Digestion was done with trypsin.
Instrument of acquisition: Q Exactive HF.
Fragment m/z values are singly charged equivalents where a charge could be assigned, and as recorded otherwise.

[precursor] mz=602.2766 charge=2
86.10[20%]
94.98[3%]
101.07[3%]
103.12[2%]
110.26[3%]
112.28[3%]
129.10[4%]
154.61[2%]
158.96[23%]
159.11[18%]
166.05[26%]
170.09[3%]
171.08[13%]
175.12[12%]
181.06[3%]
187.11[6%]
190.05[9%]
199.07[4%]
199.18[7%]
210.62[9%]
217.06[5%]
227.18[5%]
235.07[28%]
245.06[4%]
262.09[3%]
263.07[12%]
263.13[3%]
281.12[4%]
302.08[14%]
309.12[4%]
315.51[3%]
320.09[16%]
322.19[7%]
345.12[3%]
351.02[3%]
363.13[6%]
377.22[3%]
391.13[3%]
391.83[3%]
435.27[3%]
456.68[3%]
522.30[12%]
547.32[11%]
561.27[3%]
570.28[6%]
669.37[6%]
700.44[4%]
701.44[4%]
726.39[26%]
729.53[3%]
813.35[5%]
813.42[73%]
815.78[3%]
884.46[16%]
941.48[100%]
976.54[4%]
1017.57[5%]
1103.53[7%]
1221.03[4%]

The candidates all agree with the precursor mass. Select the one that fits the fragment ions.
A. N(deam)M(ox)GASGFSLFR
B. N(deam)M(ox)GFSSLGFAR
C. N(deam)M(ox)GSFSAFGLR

A, that is, N(deam)M(ox)GASGFSLFR.

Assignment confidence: very high
Peak identities:
mz,ion
86.10,imm L/I
175.12,y1
199.07,b2-CH4SO
235.07,a2
245.06,b2-H2O
263.07,b2
302.08,b3-H2O
320.09,b3
322.19,y2
363.13,a4
391.13,b4
435.27,y3
522.30,y4
570.28,prec-CH4SO 2+
669.37,y5
726.39,y6
813.42,y7
884.46,y8
941.48,y9